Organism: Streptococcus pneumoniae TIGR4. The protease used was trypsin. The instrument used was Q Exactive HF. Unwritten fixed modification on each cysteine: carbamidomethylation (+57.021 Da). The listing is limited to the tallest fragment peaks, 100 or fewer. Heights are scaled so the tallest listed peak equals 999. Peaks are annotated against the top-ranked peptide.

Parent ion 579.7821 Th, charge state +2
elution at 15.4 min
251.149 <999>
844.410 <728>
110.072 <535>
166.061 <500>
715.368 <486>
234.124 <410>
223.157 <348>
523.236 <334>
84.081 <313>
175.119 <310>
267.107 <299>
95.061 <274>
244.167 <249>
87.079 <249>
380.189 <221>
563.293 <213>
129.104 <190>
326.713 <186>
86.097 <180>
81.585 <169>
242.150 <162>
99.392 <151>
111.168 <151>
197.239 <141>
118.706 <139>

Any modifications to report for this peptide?
Reportable modification: yes; oxidation on M8.

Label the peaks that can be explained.
- imm L/I, 86.097
- imm H, 110.072
- y1, 175.119
- a2, 223.157
- b2, 251.149
- b3, 380.189
- y8 2+, 523.236
- y6-CH4SO, 715.368
- y7-CH4SO, 844.410

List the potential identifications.
LHETLENM[+15.9949]R (prob. 99%)

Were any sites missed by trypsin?
No missed sites.

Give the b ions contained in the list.
b2 and b3.

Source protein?
Ribonuclease R (rnr, A0A0H2UPW1), residues 403 to 411.